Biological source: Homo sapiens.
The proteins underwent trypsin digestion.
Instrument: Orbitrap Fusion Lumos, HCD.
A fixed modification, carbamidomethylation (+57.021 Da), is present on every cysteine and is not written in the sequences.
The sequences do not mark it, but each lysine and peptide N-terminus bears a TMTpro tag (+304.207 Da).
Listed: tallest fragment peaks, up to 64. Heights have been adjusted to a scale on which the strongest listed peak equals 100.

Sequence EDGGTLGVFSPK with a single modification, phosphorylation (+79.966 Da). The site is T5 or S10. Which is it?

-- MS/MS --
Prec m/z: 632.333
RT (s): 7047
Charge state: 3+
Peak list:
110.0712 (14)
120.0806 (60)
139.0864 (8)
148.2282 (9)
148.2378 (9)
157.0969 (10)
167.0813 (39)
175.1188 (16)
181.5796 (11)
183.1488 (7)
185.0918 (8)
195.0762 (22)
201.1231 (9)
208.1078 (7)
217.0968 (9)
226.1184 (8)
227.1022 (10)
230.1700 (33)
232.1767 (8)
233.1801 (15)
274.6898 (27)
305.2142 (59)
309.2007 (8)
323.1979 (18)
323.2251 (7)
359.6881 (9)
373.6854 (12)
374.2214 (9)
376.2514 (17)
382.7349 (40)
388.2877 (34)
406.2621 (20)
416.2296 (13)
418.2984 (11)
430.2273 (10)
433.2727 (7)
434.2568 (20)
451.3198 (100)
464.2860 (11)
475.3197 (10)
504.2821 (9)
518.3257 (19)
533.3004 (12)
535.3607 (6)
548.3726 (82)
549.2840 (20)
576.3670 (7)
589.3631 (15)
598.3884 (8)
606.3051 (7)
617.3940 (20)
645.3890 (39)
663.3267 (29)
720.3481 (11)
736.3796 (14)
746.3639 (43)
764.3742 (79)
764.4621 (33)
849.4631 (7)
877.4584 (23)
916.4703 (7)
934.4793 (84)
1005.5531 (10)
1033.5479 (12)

Placement on S10 fits b5+ at 764.3742, b6+ at 877.4584 and b7+ at 934.4793; placement on T5 does not. Site assignment: S10 (EDGGTLGVFS[Phospho]PK).

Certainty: near certain
Peaks accounted for: 120.0806 immonium F; 157.0969 GV internal; 274.6898 y2++; 305.2142 cleaved tag; 309.2007 y3-H3PO4++; 382.7349 y4-H3PO4++; 406.2621 a1+; 434.2568 b1+; 451.3198 y1+; 548.3726 y2+; 549.2840 b2+; 606.3051 b3+; 617.3940 y3-H3PO4+; 663.3267 b4+; 736.3796 a5+; 746.3639 b5-H2O+; 764.3742 b5+; 764.4621 y4-H3PO4+; 849.4631 a6+; 877.4584 b6+; 916.4703 b7-H2O+; 934.4793 b7+; 1005.5531 a8+; 1033.5479 b8+